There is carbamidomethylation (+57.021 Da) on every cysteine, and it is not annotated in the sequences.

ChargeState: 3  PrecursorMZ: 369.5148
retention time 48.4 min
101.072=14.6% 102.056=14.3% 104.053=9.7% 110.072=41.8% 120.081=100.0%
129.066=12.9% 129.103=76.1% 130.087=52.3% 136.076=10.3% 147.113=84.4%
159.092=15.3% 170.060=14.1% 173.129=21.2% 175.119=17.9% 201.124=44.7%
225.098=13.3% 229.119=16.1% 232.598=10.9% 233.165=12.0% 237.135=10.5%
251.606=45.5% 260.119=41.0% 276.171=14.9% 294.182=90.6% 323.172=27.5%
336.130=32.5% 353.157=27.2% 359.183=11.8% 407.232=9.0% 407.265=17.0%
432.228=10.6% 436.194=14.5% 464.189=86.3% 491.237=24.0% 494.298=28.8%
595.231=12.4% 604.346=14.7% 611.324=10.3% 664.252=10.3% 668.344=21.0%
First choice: ESHQMSIFK - 99%
Modifications: none
Chemical formula: C48H75N13O15S
Monoisotopic mass: 1105.5226 Da
Precursor error: -0.1 ppm
Share of listed intensity explained: 69%
Cleavages seen: 4 of 8
Source protein: Unconventional myosin-Vb (MYO5B, Q9ULV0)
Position in protein: 319-327
Protein's organism: Homo sapiens
Residues the ladder does not order: E1-M5
Labelled peaks: imm. Q (101.072), a1 (102.056), imm. M (104.053), imm. H (110.072), imm. F (120.081), y1-H2O (129.103), y1-NH3 (130.087), y1 (147.113), int. SI-CO (173.129), int. SI (201.124), int. SH (225.098), b4-H2O++ (232.598), y2-H2O (276.171), y2 (294.182), b3-H2O (336.130), int. SHQ (353.157), y3 (407.265), b4-H2O (464.189), y4 (494.298), b5-H2O (595.231)

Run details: Taxon: Homo sapiens. Conditions of this sample: material: saliva; clinical group: healthy; fraction: 3. Digestion protease: trypsin. Method used for fragmentation: HCD.